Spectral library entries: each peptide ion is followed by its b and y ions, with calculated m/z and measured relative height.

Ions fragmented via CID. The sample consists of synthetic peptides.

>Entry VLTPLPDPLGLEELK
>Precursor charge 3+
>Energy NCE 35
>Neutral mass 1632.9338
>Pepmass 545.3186
MZ;I(rel);Annotation
213.160;2;b2
260.197;2;y2
316.187;2;y5^2+
344.697;3;y6^2+
389.239;1;y3
449.766;35;y8^2+
507.279;2;y9^2+
518.282;15;y4
524.344;1;b5
555.806;5;y10^2+
631.366;13;y5
660.874;2;y12^2+
688.388;100;y6
711.398;3;y13^2+
736.424;2;b7
801.472;3;y7
898.524;3;y8

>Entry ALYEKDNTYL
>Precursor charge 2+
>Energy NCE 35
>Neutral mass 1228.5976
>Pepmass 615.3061
MZ;I(rel);Annotation
185.128;5;b2
295.165;22;y2
303.168;6;b5^2+
348.192;10;b3
377.193;3;y6^2+
396.213;4;y3
441.714;3;y7^2+
468.227;5;b8^2+
477.234;16;b4
510.256;3;y4
523.245;100;y8^2+
549.759;64;b9^2+
579.787;10;y9^2+
605.329;15;b5
720.356;3;b6
753.378;26;y6
834.399;8;b7
882.420;27;y7
935.447;49;b8
1045.484;60;y8
1098.510;13;b9

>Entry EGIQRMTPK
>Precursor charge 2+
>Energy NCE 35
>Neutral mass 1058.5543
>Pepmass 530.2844
MZ;I(rel);Annotation
244.166;53;y2
345.213;6;y3
457.232;18;b8^2+
465.763;100;y8^2+
632.355;6;y5
760.413;12;y6
816.403;94;b7
913.456;6;b8

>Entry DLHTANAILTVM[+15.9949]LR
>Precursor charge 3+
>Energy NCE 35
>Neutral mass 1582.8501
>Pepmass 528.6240
MZ;I(rel);Annotation
175.119;2;y1
267.657;2;y4^2+
288.203;11;y2
318.181;16;y5^2+
362.175;12;b7^2+
366.177;16;b3
374.723;54;y6^2+
418.717;77;b8^2+
431.265;5;y7^2+
435.238;29;y3
467.225;34;b4
475.259;69;b9^2+
534.307;23;y4
575.317;7;b11^2+
635.354;100;y5
648.834;17;b12^2+
652.305;2;b6
678.377;1;y12^2+
705.376;11;b13^2+
723.342;56;b7
748.439;82;y6
836.426;57;b8
861.523;1;y7
949.510;9;b9

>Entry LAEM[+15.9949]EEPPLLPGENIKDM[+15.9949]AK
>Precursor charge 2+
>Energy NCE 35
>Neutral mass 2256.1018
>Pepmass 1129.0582
MZ;I(rel);Annotation
480.212;6;y4
590.249;6;b5
608.307;6;y5
719.292;26;b6
721.391;6;y6
769.916;29;y14^2+
834.437;3;y15^2+
835.434;6;y7
964.477;6;y8
972.476;14;y17^2+
1020.487;6;b18^2+
1021.498;9;y9
1026.481;26;b9
1036.998;6;y18^2+
1056.005;23;b19^2+
1118.551;89;y10
1139.565;26;b10
1231.635;26;y11
1441.772;9;y13
1538.825;100;y14
1649.809;6;b15
1667.867;6;y15
1892.931;3;b17

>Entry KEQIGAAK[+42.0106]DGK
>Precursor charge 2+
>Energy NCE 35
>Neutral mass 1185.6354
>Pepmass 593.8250
MZ;I(rel);Annotation
258.145;11;b2
386.203;6;b3
401.227;1;y8^2+
465.256;2;y9^2+
489.267;16;y4
499.287;20;b4
520.772;2;b10^2+
529.777;3;y10^2+
556.309;6;b5
560.304;25;y5
627.346;9;b6
631.341;16;y6
688.362;100;y7
698.383;9;b7
801.446;46;y8
929.505;36;y9
1040.537;35;b10
1058.548;66;y10

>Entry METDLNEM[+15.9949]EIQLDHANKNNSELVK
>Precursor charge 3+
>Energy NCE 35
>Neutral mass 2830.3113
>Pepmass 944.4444
MZ;I(rel);Annotation
359.265;3;y3
362.138;3;b3
466.264;2;y8^2+
477.165;6;b4
523.285;3;y9^2+
558.804;3;y10^2+
575.340;3;y5
590.249;5;b5
627.333;14;y11^2+
684.847;12;y12^2+
689.383;3;y6
704.292;5;b6
741.389;11;y13^2+
803.426;5;y7
805.418;12;y14^2+
833.335;9;b7
858.366;69;b14^2+
861.960;18;y15^2+
893.885;5;b15^2+
926.482;100;y16^2+
931.521;10;y8
980.370;2;b8
999.999;32;y17^2+
1014.954;4;b17^2+
1045.564;3;y9
1064.521;44;y18^2+
1071.975;3;b18^2+
1109.413;5;b9
1116.601;3;y10
1121.542;89;y19^2+
1128.997;4;b19^2+
1172.513;4;b20^2+
1178.084;37;y20^2+
1222.497;6;b10
1235.598;41;y21^2+
1237.034;7;b21^2+
1253.660;11;y11
1286.121;89;y22^2+
1293.576;3;b22^2+
1343.110;5;b23^2+
1350.555;12;b11
1368.687;1;y12
1463.639;3;b12
1578.666;2;b13

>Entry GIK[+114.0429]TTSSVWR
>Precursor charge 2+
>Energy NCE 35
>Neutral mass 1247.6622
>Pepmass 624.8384
MZ;I(rel);Annotation
308.177;1;b5^2+
317.669;2;y5^2+
361.198;8;y2
368.193;2;y6^2+
395.209;3;b7^2+
413.251;16;b3
444.743;2;b8^2+
460.267;5;y3
514.298;7;b4
537.783;3;b9^2+
539.786;48;y8^2+
547.299;7;y4
596.328;19;y9^2+
615.346;100;b5
634.331;8;y5
702.378;3;b6
735.378;12;y6
789.410;2;b7
836.426;31;y7
888.479;7;b8
1074.558;4;b9
1078.564;2;y8

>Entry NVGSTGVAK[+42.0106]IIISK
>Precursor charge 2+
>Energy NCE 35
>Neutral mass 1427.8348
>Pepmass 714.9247
MZ;I(rel);Annotation
214.119;9;b2
234.145;15;y2
271.140;4;b3
347.229;34;y3
358.172;5;b4
459.220;6;b5
460.313;34;y4
485.818;1;y9^2+
516.241;3;b6
536.342;1;y10^2+
541.814;2;b11^2+
573.397;29;y5
579.858;6;y11^2+
598.356;13;b12^2+
608.369;14;y12^2+
615.310;14;b7
657.903;14;y13^2+
686.347;7;b8
743.503;24;y6
814.540;60;y7
856.452;10;b9
913.608;18;y8
969.536;21;b10
970.630;58;y9
1071.677;27;y10
1082.620;42;b11
1158.709;16;y11
1195.704;36;b12
1215.731;100;y12
1282.737;6;b13

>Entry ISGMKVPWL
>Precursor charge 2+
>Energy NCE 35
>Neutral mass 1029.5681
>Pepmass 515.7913
MZ;I(rel);Annotation
201.123;40;b2
258.145;3;b3
318.181;10;y2
357.204;2;b7^2+
387.223;1;y6^2+
389.185;11;b4
415.234;90;y3
415.733;24;y7^2+
450.244;90;b8^2+
459.249;11;y8^2+
616.349;84;b6
642.397;22;y5
713.401;14;b7
773.438;6;y6
830.459;100;y7
899.481;56;b8
917.491;34;y8

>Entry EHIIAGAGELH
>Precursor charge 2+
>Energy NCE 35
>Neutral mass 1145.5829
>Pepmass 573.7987
MZ;I(rel);Annotation
267.109;16;b2
269.161;6;y2
292.145;2;y6^2+
327.664;2;y7^2+
375.201;3;b8^2+
380.193;31;b3
384.206;2;y8^2+
398.203;3;y3
439.722;2;b9^2+
440.748;2;y9^2+
455.225;15;y4
493.277;13;b4
496.264;6;b10^2+
509.277;12;y10^2+
526.262;8;y5
564.314;100;b5
583.283;31;y6
621.336;3;b6
654.321;43;y7
692.373;7;b7
749.394;2;b8
767.405;48;y8
878.437;6;b9
880.489;33;y9
991.521;12;b10